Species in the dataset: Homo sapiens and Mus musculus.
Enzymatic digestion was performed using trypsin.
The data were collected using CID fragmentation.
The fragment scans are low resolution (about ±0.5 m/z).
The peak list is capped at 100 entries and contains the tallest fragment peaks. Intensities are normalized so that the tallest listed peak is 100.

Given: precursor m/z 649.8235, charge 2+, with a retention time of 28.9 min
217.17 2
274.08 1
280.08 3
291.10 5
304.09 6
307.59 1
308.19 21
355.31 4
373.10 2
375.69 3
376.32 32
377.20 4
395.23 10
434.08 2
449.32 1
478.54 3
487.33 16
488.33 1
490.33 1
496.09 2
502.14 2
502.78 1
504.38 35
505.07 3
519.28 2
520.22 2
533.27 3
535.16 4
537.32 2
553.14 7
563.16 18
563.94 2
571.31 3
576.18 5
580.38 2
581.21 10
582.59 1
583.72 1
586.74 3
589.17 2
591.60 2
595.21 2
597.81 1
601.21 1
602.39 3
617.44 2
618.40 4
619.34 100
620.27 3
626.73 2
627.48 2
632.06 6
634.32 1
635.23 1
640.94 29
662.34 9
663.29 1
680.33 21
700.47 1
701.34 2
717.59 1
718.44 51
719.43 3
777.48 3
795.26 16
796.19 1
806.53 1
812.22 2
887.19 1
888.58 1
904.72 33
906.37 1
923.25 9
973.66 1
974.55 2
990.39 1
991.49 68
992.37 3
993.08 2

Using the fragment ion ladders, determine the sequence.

Precursor record: m/z 649.8235 | charge 2+ | neutral mass 1297.632 Da.

The y series goes from the C-terminus, and its starting value is water plus a proton (19.018):
y1 376.32: +357.30 = K(+229.16)
y2 504.38: +128.06 = Q
y3 619.34: +114.96 = D
y4 718.44: +99.10 = V
y5 904.72: +186.28 = W
y6 991.49: +86.77 = S
Subtracting the last y ion from MH+: 307.15 = a gap consistent with C(+57.02) + F, or C(+57.02) + M(+15.99)

With a proton (1.007) as the starting point, the b ladder from the N-terminus reads:
b2 308.19: +307.18 = a gap consistent with C(+57.02) + F, or C(+57.02) + M(+15.99)
b3 395.23: +87.04 = S
b4 581.21: +185.98 = W
b5 680.33: +99.12 = V
b6 795.26: +114.93 = D
b7 923.25: +127.99 = Q
The whole peptide (MH+ - H2O) lies 357.38 above the last b ion, matching K(+229.16)

So far the sequence reads (307.18 Da)SWVDQK[TMT6plex], with masses in place of the unread parts.

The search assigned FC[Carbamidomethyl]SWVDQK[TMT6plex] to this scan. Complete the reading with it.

307.18: FC[Carbamidomethyl], 307.099 by calculation
Whole peptide: calculated 1297.633 Da, measured 1297.632.

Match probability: 99%
Ion assignments:
280.08: a2
308.19: b2
376.32: y1
395.23: b3
487.33: y2-NH3 or y6-H2O++
504.38: y2
563.16: b4-H2O
581.21: b4
602.39: y3-NH3
619.34: y3
620.27: y3 13C
640.94: precursor-H2O++
662.34: b5-H2O
663.29: b5-H2O 13C
680.33: b5
718.44: y4
719.43: y4 13C
795.26: b6
796.19: b6 13C
904.72: y5
923.25: b7
991.49: y6
992.37: y6 13C